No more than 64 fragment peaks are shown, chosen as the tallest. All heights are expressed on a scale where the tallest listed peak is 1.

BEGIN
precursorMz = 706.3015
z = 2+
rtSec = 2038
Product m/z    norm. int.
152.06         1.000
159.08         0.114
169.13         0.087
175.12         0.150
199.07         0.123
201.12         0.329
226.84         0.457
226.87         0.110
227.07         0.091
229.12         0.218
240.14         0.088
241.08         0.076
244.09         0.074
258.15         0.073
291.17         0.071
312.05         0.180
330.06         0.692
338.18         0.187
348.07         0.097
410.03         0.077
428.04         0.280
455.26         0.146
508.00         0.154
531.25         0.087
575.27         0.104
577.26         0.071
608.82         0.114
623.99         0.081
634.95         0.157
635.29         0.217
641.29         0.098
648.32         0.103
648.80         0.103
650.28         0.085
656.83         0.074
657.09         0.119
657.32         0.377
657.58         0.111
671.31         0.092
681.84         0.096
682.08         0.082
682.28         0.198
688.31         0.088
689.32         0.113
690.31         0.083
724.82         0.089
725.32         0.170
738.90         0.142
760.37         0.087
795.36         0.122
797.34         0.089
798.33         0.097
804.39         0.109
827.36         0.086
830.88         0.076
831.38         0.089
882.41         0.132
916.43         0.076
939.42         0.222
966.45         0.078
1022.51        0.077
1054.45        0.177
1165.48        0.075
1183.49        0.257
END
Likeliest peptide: VEEDGSINDDYR, high, 99%
Modified residues: none
Error: -1.0 ppm
Bonds covered: 7 of 11
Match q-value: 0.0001
Protein: 6-phospho-beta-glucosidase BglA (bglA, Q46829)
Residues: 386-397
Protein's organism: Escherichia coli
Explained peaks: 175.12 = y1+, 338.18 = y2+, 682.28 = y5+, 795.36 = y6+, 939.42 = y8+, 1054.45 = y9+, 1183.49 = y10+, 229.12 = b2+, 1165.48 = y10-H2O+, 201.12 = a2+, 240.14 = internal GSI-H2O, 258.15 = internal GSI

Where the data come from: The biological source of the sample is Escherichia coli. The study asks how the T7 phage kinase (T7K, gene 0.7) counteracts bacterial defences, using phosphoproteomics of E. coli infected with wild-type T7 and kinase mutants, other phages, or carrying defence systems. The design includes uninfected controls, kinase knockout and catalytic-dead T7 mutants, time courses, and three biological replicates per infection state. Recorded for this sample: material: cells. Enzyme used for proteolysis: trypsin. Which fragmentation method? HCD.